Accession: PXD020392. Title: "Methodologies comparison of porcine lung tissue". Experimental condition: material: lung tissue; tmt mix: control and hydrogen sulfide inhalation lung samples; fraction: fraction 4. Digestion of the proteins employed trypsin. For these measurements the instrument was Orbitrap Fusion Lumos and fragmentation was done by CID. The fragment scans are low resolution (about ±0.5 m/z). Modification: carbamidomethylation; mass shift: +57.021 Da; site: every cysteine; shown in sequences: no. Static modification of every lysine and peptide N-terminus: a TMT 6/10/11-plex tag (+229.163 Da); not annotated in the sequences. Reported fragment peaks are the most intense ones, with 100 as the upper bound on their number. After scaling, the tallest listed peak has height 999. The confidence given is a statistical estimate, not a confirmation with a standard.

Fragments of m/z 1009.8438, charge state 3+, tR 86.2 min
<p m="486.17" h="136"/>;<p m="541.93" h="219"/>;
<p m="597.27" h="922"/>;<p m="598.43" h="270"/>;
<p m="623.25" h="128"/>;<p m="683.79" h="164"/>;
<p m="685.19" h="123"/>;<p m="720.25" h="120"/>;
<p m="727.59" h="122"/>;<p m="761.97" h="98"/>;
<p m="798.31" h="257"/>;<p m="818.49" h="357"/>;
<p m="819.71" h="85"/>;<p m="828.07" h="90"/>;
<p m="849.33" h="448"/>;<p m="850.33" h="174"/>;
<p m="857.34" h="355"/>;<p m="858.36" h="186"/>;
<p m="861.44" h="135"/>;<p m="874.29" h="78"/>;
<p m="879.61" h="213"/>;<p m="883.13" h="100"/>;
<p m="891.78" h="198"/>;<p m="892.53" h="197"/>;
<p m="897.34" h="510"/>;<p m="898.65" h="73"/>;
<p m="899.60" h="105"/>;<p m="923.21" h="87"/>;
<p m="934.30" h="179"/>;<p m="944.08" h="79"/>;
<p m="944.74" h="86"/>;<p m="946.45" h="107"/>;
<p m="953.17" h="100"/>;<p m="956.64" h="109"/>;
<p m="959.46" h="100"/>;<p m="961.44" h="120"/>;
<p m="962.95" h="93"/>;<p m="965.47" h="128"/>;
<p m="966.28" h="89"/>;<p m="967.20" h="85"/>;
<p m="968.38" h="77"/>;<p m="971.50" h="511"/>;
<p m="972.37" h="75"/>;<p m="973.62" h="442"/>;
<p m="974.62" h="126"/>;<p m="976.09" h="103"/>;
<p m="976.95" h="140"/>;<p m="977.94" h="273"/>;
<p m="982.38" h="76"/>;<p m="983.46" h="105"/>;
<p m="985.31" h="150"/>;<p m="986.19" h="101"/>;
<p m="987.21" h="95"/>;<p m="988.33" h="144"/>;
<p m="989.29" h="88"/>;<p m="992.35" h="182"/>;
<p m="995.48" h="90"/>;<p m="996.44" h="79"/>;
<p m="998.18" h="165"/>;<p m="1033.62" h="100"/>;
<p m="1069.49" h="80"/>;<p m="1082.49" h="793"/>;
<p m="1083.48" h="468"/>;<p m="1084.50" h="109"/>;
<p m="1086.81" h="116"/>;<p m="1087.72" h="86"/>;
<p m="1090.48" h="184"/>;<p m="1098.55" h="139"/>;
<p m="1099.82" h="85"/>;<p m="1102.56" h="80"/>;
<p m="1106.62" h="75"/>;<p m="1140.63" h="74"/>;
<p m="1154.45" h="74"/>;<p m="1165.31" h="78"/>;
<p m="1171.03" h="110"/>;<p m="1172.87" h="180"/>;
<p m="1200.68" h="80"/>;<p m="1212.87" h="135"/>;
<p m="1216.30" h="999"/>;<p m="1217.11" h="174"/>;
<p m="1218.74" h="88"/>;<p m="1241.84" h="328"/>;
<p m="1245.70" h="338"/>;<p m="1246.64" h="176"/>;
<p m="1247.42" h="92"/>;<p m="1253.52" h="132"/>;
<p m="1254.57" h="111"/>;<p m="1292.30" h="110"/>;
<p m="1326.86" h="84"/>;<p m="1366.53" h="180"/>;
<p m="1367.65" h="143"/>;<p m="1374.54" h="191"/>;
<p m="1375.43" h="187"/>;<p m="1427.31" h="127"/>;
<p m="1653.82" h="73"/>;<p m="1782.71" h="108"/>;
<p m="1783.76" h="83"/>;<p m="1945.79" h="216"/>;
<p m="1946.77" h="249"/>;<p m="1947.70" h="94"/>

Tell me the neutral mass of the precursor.
(m/z − 1.00728) × 3 = 3026.510 Da.

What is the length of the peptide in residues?
Peptide length = 24 residues.

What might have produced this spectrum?
1) ELFTEPSGYISSLEYPQPYPPDLR: 99%

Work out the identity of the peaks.
541.93,y9^2
597.27,y5
598.43,y5 isotope
623.25,y10^2
720.25,b4
761.97,b12-H2O^2
818.49,b13-H2O^2
849.33,b5
850.33,b5 isotope
857.34,y7
858.36,y7 isotope
891.78,b14^2
946.45,b6
973.62,b15^2
985.31,y8
986.19,y8 isotope
998.18,y17^2
1082.49,y9
1083.48,y9 isotope
1090.48,b8
1154.45,y20^2
1216.30,b19^2
1245.70,y10
1246.64,y10 isotope
1253.52,b9
1254.57,b9 isotope
1366.53,b10
1367.65,b10 isotope
1374.54,y11
1375.43,y11 isotope
1427.31,b23^2
1653.82,b13
1782.71,b14
1783.76,b14 isotope
1945.79,b15
1946.77,b15 isotope

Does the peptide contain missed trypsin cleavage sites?
Zero missed sites.

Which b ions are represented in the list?
b4, b5, b6, b8, b9, b10, b13, b14, b15, b19 and b23.

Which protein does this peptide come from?
Complement C1r subcomponent (C1RL, A0A4X1V0C3), residues 280 to 303; the same sequence is also encoded elsewhere (other genes: 8).

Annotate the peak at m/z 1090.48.
Ion: b8. m/z: 1090.48. Corresponds to the first 8 residues (ELFTEPSG), charge 1+.